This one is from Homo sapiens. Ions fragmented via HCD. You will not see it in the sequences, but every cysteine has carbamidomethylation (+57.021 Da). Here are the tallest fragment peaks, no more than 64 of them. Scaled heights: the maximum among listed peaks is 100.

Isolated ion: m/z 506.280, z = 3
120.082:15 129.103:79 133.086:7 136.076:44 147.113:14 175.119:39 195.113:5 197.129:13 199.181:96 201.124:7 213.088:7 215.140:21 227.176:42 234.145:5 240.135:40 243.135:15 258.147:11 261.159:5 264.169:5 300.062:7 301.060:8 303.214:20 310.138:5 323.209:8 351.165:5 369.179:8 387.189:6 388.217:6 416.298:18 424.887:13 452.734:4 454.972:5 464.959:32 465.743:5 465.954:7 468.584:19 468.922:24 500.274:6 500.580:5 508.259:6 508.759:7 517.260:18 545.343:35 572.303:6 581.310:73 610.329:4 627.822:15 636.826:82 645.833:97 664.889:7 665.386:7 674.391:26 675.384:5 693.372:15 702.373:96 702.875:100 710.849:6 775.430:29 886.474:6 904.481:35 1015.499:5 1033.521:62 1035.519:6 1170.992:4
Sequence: ILEKEETEELKR
Confidence: 0.99
PTMs: none; Explained intensity: 76%; Bond coverage: 11 of 11; From protein: X-ray repair cross-complementing protein 6 (XRCC6, P12956); Residues: 328-339; Precursor neutral mass: 1515.818 Da
Labelled peaks:
120.082 15 ?
129.103 79 ?
133.086 7 ?
136.076 44 ?
147.113 14 ?
175.119 39 y1
195.113 5 ?
197.129 13 ?
199.181 96 a2
201.124 7 ?
213.088 7 ?
215.140 21 int. LE-CO
227.176 42 b2
234.145 5 b4-NH3++
240.135 40 int. EK-H2O
243.135 15 int. LE
258.147 11 int. EK
261.159 5 ?
264.169 5 y4-H2O++
300.062 7 ?
301.060 8 ?
303.214 20 y2
310.138 5 ?
323.209 8 ?
351.165 5 ?
369.179 8 int. EKE-H2O
387.189 6 int. EKE
388.217 6 y6++
416.298 18 y3
424.887 13 ?
452.734 4 y7++
454.972 5 ?
464.959 32 ?
465.743 5 ?
465.954 7 ?
468.584 19 y11+++
468.922 24 y11+++ iso1
500.274 6 parent-H2O+++
500.580 5 ?
508.259 6 y8-H2O++
508.759 7 y8-H2O++ iso1
517.260 18 y8++
545.343 35 y4
572.303 6 y9-H2O++
581.310 73 y9++
610.329 4 ?
627.822 15 ?
636.826 82 y10-H2O++
645.833 97 y10++
664.889 7 ?
665.386 7 ?
674.391 26 y5
675.384 5 ?
693.372 15 y11-H2O++
702.373 96 y11++
702.875 100 y11++ iso1
710.849 6 ?
775.430 29 y6
886.474 6 y7-H2O
904.481 35 y7
1015.499 5 y8-H2O
1033.521 62 y8
1035.519 6 ?
1170.992 4 ?